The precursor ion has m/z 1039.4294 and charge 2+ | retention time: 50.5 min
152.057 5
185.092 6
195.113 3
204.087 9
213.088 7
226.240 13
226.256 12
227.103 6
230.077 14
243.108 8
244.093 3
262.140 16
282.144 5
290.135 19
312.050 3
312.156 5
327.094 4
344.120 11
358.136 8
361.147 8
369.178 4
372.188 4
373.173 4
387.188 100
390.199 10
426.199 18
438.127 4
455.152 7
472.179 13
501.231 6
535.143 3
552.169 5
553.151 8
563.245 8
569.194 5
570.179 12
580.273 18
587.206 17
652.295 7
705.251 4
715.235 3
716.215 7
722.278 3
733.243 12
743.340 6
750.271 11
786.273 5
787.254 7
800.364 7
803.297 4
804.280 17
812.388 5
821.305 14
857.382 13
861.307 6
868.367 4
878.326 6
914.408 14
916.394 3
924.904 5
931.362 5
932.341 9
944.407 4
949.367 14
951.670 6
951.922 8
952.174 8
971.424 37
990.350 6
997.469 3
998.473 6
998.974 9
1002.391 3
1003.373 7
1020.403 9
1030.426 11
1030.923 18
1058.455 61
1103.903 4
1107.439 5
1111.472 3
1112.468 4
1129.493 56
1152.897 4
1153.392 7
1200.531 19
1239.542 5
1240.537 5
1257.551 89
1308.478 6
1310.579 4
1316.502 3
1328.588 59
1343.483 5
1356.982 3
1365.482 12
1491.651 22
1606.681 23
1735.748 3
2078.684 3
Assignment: DNNQDYAGAASGGGGYW(+3.99)QDK [fairly confident]
Modified residues: oxidation to kynurenine on W17
Elemental formula: C86H120N26O35
Calculated monoisotopic mass: 2076.8409 Da
Bonds covered: 17 of 19
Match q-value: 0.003
Neutral mass: 2076.844 Da
Peak annotations: 230.08 b2+ | 243.11 int(NQ) | 244.09 int(QD) | 262.14 y2+ | 327.09 b3-NH3+ | 344.12 b3+ | 358.14 int(NQD) | 372.19 y3-H2O+ | 373.17 y3-NH3+ | 390.20 y3+ | 455.15 b4-NH3+ | 472.18 b4+ | 563.25 y4-NH3+ | 569.19 b5-H2O+ | 570.18 b5-NH3+ | 580.27 y4+ | 587.21 b5+ | 722.28 a6+ | 733.24 b6-NH3+ | 743.34 y5+ | 750.27 b6+ | 800.36 y6+ | 803.30 b7-H2O+ | 804.28 b7-NH3+ | 821.31 b7+ | 857.38 y7+ | 861.31 b8-NH3+ | 878.33 b8+ | 914.41 y8+ | 931.36 b9-H2O+ | 932.34 b9-NH3+ | 949.37 b9+ | 971.42 y9+ | 1002.39 b10-H2O+ | 1003.37 b10-NH3+ | 1020.40 b10+ | 1030.43 p-H2O++ | 1030.92 p-NH3++ | 1058.46 y10+ | 1107.44 b11+ | 1111.47 y11-H2O+ | 1112.47 y11-NH3+ | 1129.49 y11+ | 1200.53 y12+ | 1239.54 y13-H2O+ | 1240.54 y13-H2O+ M+1 | 1257.55 y13+ | 1310.58 y14-H2O+ | 1328.59 y14+ | 1491.65 y15+ | 1606.68 y16+

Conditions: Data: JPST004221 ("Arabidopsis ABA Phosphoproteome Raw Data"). Sample origin: Arabidopsis thaliana. Conditions of this sample: strain: Col-0; genotype: wild type; material: shoot; treatment: abscisic acid (ABA); dose: 50 µM; time: 90 min; extract: phosphopeptide enrichment (HAMMOC). Peptides were produced with trypsin as the protease. Tandem mass spectra were obtained on Q Exactive by means of HCD fragmentation.